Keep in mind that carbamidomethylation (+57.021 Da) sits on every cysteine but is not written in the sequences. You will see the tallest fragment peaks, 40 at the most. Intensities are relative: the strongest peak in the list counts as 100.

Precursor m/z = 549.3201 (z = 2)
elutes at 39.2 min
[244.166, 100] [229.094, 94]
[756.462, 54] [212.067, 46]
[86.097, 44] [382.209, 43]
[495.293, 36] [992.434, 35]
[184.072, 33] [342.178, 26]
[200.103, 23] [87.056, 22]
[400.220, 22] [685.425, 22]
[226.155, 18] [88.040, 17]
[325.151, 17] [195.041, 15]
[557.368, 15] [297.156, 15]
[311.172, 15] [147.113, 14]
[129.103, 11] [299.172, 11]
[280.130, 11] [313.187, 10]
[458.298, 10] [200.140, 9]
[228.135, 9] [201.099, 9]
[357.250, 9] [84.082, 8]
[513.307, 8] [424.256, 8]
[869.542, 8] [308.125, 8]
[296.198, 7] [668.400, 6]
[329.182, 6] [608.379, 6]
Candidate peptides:
1) NNIAQVTIPK (firm)
Modifications: none
Formula: C48H84N14O15
Calculated monoisotopic mass: 1096.6241 Da
Mass error: +1.4 ppm
Intensity explained: 73%
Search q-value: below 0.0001
Protein: Leucine-rich repeat domain-containing protein (FUT82_03380, A0A0B7GWD2)
Position in protein: 170-179
Measured neutral mass: 1096.626 Da
Order not shown by the fragments: none
Fragment matches:
[244.166, 100] [y2] [229.094, 94] [b2]
[756.462, 54] [y7] [212.067, 46] [b2-NH3]
[86.097, 44] [Imm-L/I] [382.209, 43] [none]
[495.293, 36] [none] [992.434, 35] [none]
[184.072, 33] [none] [342.178, 26] [b3]
[200.103, 23] [int(AQ)] [87.056, 22] [a1]
[400.220, 22] [int(AQVT)] [685.425, 22] [y6]
[226.155, 18] [y2-H2O] [88.040, 17] [none]
[325.151, 17] [b3-NH3] [195.041, 15] [none]
[557.368, 15] [y5] [297.156, 15] [none]
[311.172, 15] [int(QVT-H2O)] [147.113, 14] [y1]
[129.103, 11] [y1-H2O] [299.172, 11] [int(NIA)]
[280.130, 11] [none] [313.187, 10] [int(IAQ)]
[458.298, 10] [y4] [200.140, 9] [int(NI-CO)]
[228.135, 9] [int(NI)] [201.099, 9] [a2]
[357.250, 9] [y3] [84.082, 8] [Imm-K-NH3]
[513.307, 8] [none] [424.256, 8] [none]
[869.542, 8] [y8] [308.125, 8] [none]
[296.198, 7] [none] [668.400, 6] [y6-NH3]
[329.182, 6] [int(QVT)] [608.379, 6] [none]

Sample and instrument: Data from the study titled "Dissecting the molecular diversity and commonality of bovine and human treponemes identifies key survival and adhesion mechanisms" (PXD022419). Experimental condition: organism: Treponema phagedenis; material: cell pellet. Cleaved with trypsin. The data come from Q Exactive.